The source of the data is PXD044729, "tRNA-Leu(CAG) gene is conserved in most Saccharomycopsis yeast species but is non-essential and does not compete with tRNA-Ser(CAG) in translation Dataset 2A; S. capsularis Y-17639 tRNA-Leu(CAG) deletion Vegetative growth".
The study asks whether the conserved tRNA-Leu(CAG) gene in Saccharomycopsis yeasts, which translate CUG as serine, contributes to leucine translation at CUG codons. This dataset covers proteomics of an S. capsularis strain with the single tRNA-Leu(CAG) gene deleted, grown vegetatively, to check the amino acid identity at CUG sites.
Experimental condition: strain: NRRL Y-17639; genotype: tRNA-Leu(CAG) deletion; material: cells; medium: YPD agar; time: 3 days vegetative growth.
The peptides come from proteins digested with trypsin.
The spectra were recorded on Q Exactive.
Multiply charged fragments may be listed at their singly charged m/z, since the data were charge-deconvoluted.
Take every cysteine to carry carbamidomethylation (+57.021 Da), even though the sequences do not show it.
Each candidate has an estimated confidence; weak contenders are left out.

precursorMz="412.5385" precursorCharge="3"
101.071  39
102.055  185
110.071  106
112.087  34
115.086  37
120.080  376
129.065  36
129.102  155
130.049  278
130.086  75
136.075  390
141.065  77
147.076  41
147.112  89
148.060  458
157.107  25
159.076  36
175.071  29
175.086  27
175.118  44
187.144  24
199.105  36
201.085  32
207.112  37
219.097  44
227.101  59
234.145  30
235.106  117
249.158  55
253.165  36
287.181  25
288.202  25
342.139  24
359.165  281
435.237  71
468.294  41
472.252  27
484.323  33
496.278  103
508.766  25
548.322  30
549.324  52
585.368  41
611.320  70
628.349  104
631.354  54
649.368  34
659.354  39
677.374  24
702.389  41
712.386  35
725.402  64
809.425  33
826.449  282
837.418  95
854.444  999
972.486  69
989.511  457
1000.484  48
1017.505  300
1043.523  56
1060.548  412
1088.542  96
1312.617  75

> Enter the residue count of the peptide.
Its length is 10 residues.

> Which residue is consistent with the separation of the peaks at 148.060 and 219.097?
Spacing 71.037 -> alanine (A), residue mass 71.037.

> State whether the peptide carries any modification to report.
No, nothing to report.

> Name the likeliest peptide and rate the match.
RSDLRPEYAE [99%]

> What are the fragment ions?
148.060 y1, 219.097 y2, 359.165 b3, 472.252 b4, 628.349 b5, 725.402 b6, 854.444 b7, 1017.505 b8, 1088.542 b9, 130.049 y1-H2O, 201.085 y2-H2O, 342.139 b3-NH3, 611.320 b5-NH3, 837.418 b7-NH3, 1000.484 b8-NH3, 826.449 a7, 989.511 a8, 1060.548 a9, 199.105 internal PE-CO, 207.112 internal YA-CO, 227.101 internal PE, 235.106 internal YA, 102.055 imm(E), 112.087 imm(R-NH3), 136.075 imm(Y)

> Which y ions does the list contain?
y1 and y2.